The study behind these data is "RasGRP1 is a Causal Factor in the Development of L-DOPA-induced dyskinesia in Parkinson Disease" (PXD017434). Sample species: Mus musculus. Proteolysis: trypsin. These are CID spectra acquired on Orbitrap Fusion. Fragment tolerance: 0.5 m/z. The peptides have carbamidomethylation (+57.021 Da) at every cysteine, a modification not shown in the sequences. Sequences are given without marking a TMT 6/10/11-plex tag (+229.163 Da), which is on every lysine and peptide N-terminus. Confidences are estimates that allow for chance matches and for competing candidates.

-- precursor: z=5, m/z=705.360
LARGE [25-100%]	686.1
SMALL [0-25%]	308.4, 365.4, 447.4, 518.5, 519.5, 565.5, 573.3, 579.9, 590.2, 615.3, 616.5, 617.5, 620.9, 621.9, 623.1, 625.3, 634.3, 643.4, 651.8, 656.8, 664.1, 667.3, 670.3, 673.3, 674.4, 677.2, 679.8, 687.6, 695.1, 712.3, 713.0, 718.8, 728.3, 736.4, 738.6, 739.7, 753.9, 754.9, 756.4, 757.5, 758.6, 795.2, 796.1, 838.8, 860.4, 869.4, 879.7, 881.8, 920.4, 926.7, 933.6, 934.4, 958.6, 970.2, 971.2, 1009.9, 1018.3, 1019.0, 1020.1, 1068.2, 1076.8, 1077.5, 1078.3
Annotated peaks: y2 +AK at 447.4 | y3 +A at 518.5 | y4 +P at 615.3 | y4²⁺ at 308.4 | y5 +L at 728.3 | y17²⁺ at 958.6 | b16²⁺ at 933.6 | b11-H3PO4²⁺ at 620.9 | b20-H3PO4²⁺ or b19²⁺ at 1076.8 | p-H3PO4⁵⁺ at 686.1
Candidate peptides:
1) SATPATDGRAT[Phospho]PATEESTVPATQSSALPAAK, about even, 55%
2) SAT[Phospho]PATDGRATPATEESTVPATQSSALPAAK, less likely, 20%
3) SATPAT[Phospho]DGRATPATEESTVPATQSSALPAAK, less likely, 5%
4) S[Phospho]ATPATDGRATPATEESTVPATQSSALPAAK, less likely, 5%
The doubt is over which residue is modified.
Protein: CaM kinase-like vesicle-associated protein (Camkv, Q3UHL1); Position in protein: 436-466; Taxon: Mus musculus; Measured neutral mass: 3521.764 Da